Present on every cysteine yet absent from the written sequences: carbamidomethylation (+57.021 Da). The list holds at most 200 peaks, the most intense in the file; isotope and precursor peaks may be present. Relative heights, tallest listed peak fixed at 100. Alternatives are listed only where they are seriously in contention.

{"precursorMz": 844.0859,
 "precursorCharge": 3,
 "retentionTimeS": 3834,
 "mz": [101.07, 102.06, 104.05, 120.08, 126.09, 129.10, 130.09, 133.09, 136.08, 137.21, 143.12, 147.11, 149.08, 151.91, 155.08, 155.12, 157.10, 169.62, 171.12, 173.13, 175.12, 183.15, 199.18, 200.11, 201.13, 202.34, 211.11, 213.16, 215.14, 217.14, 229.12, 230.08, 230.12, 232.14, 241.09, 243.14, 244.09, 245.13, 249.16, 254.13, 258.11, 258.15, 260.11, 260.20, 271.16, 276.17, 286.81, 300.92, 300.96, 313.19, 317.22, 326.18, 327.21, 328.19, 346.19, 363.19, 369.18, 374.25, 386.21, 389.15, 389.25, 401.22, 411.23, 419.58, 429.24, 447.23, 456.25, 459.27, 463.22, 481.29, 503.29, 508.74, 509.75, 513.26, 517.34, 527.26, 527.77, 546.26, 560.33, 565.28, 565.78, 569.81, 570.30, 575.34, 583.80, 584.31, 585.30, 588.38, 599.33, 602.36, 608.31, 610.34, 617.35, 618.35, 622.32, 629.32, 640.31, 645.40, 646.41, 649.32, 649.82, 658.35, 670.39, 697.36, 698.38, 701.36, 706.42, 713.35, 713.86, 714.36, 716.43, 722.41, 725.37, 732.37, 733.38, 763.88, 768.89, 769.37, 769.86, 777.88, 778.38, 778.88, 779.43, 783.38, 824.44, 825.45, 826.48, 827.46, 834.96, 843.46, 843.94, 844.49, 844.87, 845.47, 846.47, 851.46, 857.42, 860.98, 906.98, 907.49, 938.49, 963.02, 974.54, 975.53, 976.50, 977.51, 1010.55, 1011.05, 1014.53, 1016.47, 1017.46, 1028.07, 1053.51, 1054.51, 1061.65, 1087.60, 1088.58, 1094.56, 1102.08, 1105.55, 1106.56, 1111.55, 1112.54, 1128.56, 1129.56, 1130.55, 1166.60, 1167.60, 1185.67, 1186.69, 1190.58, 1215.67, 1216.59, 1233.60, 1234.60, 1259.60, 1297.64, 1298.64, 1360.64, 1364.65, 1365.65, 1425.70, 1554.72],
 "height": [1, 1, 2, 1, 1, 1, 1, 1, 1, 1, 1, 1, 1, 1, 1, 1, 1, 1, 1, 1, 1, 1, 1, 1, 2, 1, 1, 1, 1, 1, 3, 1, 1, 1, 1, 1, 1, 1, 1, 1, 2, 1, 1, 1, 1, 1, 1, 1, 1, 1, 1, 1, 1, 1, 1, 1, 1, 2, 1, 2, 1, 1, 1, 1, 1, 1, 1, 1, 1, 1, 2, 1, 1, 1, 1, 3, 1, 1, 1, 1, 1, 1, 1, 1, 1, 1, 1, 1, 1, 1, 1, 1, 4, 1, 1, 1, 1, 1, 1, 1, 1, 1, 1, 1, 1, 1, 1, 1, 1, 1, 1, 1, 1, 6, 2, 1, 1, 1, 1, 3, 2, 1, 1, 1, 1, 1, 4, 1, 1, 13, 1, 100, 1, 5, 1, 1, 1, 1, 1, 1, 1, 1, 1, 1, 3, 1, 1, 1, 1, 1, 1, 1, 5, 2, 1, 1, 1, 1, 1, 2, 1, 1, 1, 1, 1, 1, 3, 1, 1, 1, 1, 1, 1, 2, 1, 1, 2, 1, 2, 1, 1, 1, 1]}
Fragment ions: 732.37 y7+, 1053.51 b9+, 617.35 y6+, 976.50 y9+, 527.26 b9++, 1166.60 b10+, 777.88 b13++, 229.12 int. DI, 1297.64 b11+, 1105.55 y10+, 201.13 int. DI-CO, 1054.51 b9+ 13C, 733.38 y7+ 13C, 1233.60 y11+, 389.15 int. MQE, 778.38 b13++ 13C, 258.11 int. QE, 104.05 imm M, 346.19 y3+, 1167.60 b10+ 13C, 583.80 b10++, 824.44 b7+, 725.37 b6+, 1016.47 y18-H2O++, 459.27 y4+, 1364.65 y12+, 175.12 y1+, 271.16 b2+, 825.45 b7+ 13C, 977.51 y9+ 13C, 260.11 int. MQ, 618.35 y6+ 13C, 713.35 b12++, 1106.56 y10+ 13C, 101.07 imm Q, 1298.64 b11+ 13C, 610.34 b5+, 608.31 y11-H2O++, 938.49 b8+, 232.14 y2+, 827.46 y8-H2O+, 713.86 b12++ 13C, 243.14 int. IE, 1365.65 y12+ 13C, 254.13 b2-NH3+, 481.29 b4+, 527.77 b9++ 13C, 714.36 b12++ 13C2, 1234.60 y11+ 13C, 230.08 int. ND, 560.33 y5+, 1425.70 b12+, 769.37 b13-NH3++, 217.14 int. IM-CO, 778.88 b13++ 13C2, 769.86 b13-NH3++ 13C, 649.82 b11++ 13C, 649.32 b11++, 640.31 b11-H2O++, 584.31 b10++ 13C, 386.21 int. GTIN, 230.12 int. QE-CO, 102.06 imm E, 215.14 int. TI, 245.13 int. IM
Proposed sequence: NRPIEDVNDIMQEMIDGTINGR (99%)
Mods: none; Calculated monoisotopic mass: 2529.1952 Da; Cleavages seen: 18 of 21; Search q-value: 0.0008; Neutral mass: 2529.236 Da; Specificity: one end was not made by the enzyme; Residues whose order the peaks leave open: N1-R2, P3-I4, M14-I15

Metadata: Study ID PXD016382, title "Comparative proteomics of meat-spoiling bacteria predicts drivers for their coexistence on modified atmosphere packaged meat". The sample: material: bacterial cells; medium: meat simulation medium; time: exponential growth phase. Digestion of the proteins employed trypsin. MS instrument: Q Exactive HF-X | fragmentation: HCD.